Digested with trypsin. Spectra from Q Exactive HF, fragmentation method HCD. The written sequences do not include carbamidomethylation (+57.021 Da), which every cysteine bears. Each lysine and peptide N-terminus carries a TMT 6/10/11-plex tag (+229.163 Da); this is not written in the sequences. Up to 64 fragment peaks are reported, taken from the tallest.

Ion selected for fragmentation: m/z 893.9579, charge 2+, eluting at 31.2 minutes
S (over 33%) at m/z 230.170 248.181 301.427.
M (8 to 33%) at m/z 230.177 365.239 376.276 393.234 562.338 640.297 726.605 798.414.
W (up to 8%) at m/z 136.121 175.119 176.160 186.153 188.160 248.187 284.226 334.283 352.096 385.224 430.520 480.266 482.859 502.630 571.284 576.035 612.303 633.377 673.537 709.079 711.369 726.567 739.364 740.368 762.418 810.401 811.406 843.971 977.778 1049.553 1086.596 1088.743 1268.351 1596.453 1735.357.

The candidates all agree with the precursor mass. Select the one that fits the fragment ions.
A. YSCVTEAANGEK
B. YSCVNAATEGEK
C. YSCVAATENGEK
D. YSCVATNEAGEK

D

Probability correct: 0.99
Annotated peaks: y1 (376.276), y3 (562.338), y4 (633.377), y5 (762.418), b1 (393.234), b2 (480.266), b3 (640.297), b4 (739.364), b5 (810.401), a1 (365.239), a3 (612.303), a4 (711.369), whole tag (230.170)